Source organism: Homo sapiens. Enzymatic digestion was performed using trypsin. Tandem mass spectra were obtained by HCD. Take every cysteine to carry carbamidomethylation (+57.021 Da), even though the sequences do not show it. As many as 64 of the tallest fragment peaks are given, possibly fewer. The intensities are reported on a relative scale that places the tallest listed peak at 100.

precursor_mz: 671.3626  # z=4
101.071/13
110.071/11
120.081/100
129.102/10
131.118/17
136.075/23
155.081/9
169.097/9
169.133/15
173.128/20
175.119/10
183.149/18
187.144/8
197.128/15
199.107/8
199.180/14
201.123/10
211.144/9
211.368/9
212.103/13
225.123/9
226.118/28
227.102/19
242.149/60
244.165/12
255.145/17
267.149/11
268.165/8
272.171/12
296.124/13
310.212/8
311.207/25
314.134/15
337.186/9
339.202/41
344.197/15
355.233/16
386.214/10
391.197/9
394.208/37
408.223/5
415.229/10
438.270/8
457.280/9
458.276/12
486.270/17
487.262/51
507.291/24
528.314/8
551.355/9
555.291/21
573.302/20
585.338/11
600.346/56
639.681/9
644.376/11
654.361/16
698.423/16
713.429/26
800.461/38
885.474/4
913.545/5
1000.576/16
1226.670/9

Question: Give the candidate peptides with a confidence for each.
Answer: LQLPVFLQQM[Oxidation]QNPESLSILTNPR
Probability correct: 0.99

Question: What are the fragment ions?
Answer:
Imm-F 120.081
b2 242.149
y5 600.346
y4 487.262
internal QLP 339.202
y7 800.461
y6 713.429
internal SL-CO 173.128
internal PE 227.102
internal LP-CO 183.149
y2-NH3 255.145
b6 698.423
y9 1000.576
b3 355.233
internal PV-CO 169.133
internal PV 197.128
internal PVF 344.197
internal PES 314.134
internal PES-H2O 296.124
Imm-Q 101.071
internal NP 212.103
y2 272.171
internal PVFLQ 585.338
y3 386.214
y1 175.119
internal SL 201.123
b2-NH3 225.123
internal LP 211.144
y8++ 457.280
b5 551.355
y11 1226.670
internal LPV 310.212
internal PE-CO 199.107
internal QLPV 438.270
y8 913.545

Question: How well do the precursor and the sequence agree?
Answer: The error is +0.1 ppm, given a calculated m/z of 671.3625.

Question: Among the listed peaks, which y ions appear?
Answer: y1, y2, y3, y4, y5, y6, y7, y8, y9 and y11.